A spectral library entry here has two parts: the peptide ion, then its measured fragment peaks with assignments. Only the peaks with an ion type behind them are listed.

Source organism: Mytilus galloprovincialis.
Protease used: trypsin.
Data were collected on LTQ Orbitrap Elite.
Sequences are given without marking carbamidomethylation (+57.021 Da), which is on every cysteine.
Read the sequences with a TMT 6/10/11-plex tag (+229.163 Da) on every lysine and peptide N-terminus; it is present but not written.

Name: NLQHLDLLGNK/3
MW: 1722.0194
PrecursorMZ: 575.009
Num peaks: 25
101.070 18 Imm-Q
110.070 742 Imm-H
201.122 31 int. LD-CO
223.154 31 int. HL-CO
229.116 45 int. LD
230.168 330 tag ion
251.149 29 int. HL
316.217 37 a1
344.211 187 b1
366.174 51 int. HLD
376.273 136 y1
429.300 119 a2
457.293 270 b2
467.250 49 b6-NH3++
490.315 48 y2
530.310 21 y3-NH3
547.335 386 y3
557.356 137 a3
585.351 999 b3
660.419 233 y4
694.413 35 a4
722.409 200 b4
773.502 63 y5
888.525 59 y6
950.519 271 b6
Confidence: 99%

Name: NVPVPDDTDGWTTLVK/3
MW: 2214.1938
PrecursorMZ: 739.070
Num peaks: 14
159.091 854 Imm-W
230.170 527 tag ion
328.114 113 int. PDD
344.211 691 b1
376.275 884 y1
415.286 317 a2
443.281 999 b2
475.343 799 y2
540.331 207 b3
588.425 218 y3
611.407 269 a4
639.401 893 b4
790.521 280 y5
851.478 162 b6
Confidence: 99%

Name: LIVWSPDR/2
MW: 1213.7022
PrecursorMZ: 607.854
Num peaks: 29
157.096 55 int. SP-CO
159.090 364 Imm-W
175.118 932 y1
185.091 103 int. SP
185.163 48 int. IV-CO
213.085 139 int. PD
213.158 66 int. IV
230.168 999 tag ion
273.117 182 y2-NH3
286.153 52 int. VW
300.117 42 int. SPD
315.257 396 a1
343.252 603 b1
370.169 487 y3-NH3
387.195 171 y3
428.340 136 a2
456.334 684 b2
457.200 144 y4-NH3
474.228 122 y4
527.407 86 a3
555.402 667 b3
643.275 41 y5-NH3
660.304 193 y5
713.487 82 a4
741.480 124 b4
759.373 232 y6
828.509 115 b5
872.456 275 y7
1214.699 243 prec
Confidence: 99%